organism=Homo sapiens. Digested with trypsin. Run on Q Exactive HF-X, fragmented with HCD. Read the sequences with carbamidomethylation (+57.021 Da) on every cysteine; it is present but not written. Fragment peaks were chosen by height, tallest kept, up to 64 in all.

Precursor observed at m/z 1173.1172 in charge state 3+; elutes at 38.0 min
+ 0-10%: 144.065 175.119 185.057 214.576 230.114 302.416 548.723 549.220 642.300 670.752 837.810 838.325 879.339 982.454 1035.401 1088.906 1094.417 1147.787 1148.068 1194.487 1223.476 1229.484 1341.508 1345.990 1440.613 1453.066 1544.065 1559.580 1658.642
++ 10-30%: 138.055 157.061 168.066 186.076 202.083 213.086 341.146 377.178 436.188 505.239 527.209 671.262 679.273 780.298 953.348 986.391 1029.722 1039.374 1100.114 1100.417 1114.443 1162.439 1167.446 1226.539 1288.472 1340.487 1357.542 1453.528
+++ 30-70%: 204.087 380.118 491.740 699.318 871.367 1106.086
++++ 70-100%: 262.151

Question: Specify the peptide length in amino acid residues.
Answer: 32 residues long.

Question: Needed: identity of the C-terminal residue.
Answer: Residue: arginine (R).

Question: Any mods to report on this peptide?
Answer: No reportable modification.

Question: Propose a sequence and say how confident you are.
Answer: SNPDQADVDHDFVGDACDSDQDQDGDGHQDSR (0.99)

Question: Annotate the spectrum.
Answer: 175.12 -> y1 | 262.15 -> y2 | 377.18 -> y3 | 505.24 -> y4 | 642.30 -> y5 | 699.32 -> y6 | 871.37 -> y8 | 436.19 -> y8++ | 986.39 -> y9 | 1114.44 -> y10 | 1229.48 -> y11 | 1357.54 -> y12 | 679.27 -> y12++ | 1559.58 -> y14 | 780.30 -> y14++ | 837.81 -> y15++ | 953.35 -> y17++ | 1039.37 -> y19++ | 1088.91 -> y20++ | 1162.44 -> y21++ | 1288.47 -> y23++ | 1345.99 -> y24++ | 1453.07 -> y26++ | 1658.64 -> y30++ | 1106.09 -> y30+++ | 202.08 -> b2 | 1194.49 -> b11 | 1341.51 -> b12 | 671.26 -> b12++ | 1440.61 -> b13 | 548.72 -> y10-H2O++ | 549.22 -> y10-NH3++ | 1340.49 -> y12-NH3 | 670.75 -> y12-NH3++ | 1544.07 -> y28-NH3++ | 185.06 -> b2-NH3 | 1167.45 -> p-NH3+++ | 213.09 -> int PD | 341.15 -> int PDQ | 527.21 -> int PDQAD